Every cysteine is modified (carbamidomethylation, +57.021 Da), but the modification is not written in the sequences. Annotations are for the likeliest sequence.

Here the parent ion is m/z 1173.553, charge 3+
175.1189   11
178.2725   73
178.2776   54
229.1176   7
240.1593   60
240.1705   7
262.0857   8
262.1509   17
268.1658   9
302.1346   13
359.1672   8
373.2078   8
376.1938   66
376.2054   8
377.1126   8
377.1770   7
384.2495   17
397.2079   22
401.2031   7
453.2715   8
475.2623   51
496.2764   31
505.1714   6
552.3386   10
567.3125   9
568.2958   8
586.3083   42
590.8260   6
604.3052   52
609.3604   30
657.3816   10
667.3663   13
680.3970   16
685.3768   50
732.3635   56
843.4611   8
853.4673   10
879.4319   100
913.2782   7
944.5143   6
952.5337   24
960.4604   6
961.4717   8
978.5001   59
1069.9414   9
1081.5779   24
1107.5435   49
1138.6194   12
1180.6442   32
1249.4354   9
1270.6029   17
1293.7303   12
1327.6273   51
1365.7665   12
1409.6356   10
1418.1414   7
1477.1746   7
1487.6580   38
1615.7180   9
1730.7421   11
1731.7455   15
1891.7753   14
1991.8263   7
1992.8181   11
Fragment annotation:
y1: 175.12
y2: 262.15
y3: 376.19
y4: 475.26
y5: 604.31
y6: 732.36
y7: 879.43
y8: 978.50
y9: 1107.54
y10: 1270.60
y11: 1327.63
y12: 1487.66
y13: 1615.72
y14: 1730.74
y16: 1991.83
y3-NH3: 359.17
y8-NH3: 961.47
int(VE): 229.12
int(TC): 262.09
int(PAV): 268.17
int(VSD): 302.13
int(TCD): 377.11
int(PAVE): 397.21
int(VSDV): 401.20
int(PAVEV): 496.28
int(TCDQ): 505.17
int(PAVEVI): 609.36
y14 iso1: 1731.75
y16 iso1: 1992.82
Interpretation: RVSDVKPAVEVIAYTCDQCGYEVFQEVNSR
Confidence in the match: probable, 90%
Elemental formula: C151H236N42O51S2 | Theoretical neutral mass: 3517.6606 Da | Matched intensity: 56% | Bonds covered: 15 of 29 | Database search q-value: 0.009 | From protein: DNA replication licensing factor MCM7 (MCM7, P38132) | Protein positions: 247-276 | Neutral mass: 3517.637 Da | Cleavage: one end was not made by the enzyme

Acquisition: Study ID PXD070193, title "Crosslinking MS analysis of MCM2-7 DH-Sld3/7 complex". Sample source (organism): Saccharomyces cerevisiae. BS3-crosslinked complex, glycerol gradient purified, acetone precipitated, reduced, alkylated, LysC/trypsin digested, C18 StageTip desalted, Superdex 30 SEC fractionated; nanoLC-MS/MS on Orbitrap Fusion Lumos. Proteolytic enzyme: trypsin. The mass spectrometer was Orbitrap Fusion Lumos.